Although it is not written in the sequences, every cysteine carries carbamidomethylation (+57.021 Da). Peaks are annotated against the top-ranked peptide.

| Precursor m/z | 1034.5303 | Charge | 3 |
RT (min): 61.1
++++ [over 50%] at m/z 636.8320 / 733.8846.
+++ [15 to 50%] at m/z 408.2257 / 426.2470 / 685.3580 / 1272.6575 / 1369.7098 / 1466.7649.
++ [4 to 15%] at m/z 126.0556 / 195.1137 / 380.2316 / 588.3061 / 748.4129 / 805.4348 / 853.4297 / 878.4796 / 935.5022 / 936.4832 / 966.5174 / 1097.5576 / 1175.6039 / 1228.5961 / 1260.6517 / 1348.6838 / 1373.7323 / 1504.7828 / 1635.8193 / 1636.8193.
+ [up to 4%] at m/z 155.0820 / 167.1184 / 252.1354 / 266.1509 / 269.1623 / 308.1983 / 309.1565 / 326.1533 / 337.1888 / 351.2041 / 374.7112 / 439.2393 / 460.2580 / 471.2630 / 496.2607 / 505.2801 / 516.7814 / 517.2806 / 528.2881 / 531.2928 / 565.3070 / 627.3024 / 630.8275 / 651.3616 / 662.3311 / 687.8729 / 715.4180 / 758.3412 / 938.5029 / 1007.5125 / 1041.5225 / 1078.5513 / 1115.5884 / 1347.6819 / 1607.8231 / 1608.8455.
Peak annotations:
426.2470 → y(4)
651.3616 → y(7)
748.4129 → y(8)
374.7112 → y(8)^2
805.4348 → y(9)
936.4832 → y(10)
1007.5125 → y(11)
1078.5513 → y(12)
1175.6039 → y(13)
588.3061 → y(13)^2
1272.6575 → y(14)
636.8320 → y(14)^2
1369.7098 → y(15)
685.3580 → y(15)^2
1466.7649 → y(16)
733.8846 → y(16)^2
1347.6819 → y(27)^2
155.0820 → b(2)
252.1354 → b(3)
309.1565 → b(4)
408.2257 → b(5)
505.2801 → b(6)
715.4180 → b(8)
878.4796 → b(9)
935.5022 → b(10)
1260.6517 → b(13)
1373.7323 → b(14)
1504.7828 → b(15)
1635.8193 → b(16)
380.2316 → a(5)
1607.8231 → a(16)
167.1184 → int PP-28
195.1137 → int PP
266.1509 → int PPA
308.1983 → int PPL
326.1533 → int PPM
337.1888 → int PPAA
351.2041 → int PPGV
439.2393 → int PPML
460.2580 → int PPPPA
471.2630 → int PPLY
517.2806 → int PPGAPP
531.2928 → int PPPPAA
1636.8193 → b(16)+i
Peptide: GPPGVPPLYGPPMLMMPPPPAAMGPPGAPPGR
Confidence: firm, 98%
Modifications: none | Chemical formula: C143H221N35O34S4 | Calculated mass: 3100.5523 Da | Explained intensity: 86% | Cleavages seen: 22 of 31 | Species: Homo sapiens | Precursor neutral mass: 3100.569 Da

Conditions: Origin (species): Homo sapiens. The technique used to fragment the peptides was HCD.